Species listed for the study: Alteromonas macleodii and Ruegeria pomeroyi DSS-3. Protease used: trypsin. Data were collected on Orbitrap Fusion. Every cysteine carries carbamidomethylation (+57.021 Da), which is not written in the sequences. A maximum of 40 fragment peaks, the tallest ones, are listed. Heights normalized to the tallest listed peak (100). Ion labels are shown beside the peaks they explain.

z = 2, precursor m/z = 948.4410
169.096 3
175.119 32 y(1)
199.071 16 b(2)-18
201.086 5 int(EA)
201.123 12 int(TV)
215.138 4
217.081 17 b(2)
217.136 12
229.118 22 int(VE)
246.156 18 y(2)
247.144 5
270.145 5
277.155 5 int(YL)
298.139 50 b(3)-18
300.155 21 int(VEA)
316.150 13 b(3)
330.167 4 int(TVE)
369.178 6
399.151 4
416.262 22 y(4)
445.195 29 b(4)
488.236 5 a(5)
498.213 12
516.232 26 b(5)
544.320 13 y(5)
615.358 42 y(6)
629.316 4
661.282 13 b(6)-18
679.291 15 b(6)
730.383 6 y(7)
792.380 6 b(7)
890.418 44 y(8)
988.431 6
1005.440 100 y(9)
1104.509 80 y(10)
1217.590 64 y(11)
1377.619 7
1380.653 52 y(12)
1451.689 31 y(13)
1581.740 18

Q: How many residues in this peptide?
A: 17 amino acid residues.

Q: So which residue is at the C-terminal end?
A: Arginine [R].

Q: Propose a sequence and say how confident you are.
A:
#1 DTVEAYLVDCDAQGLAR (99%)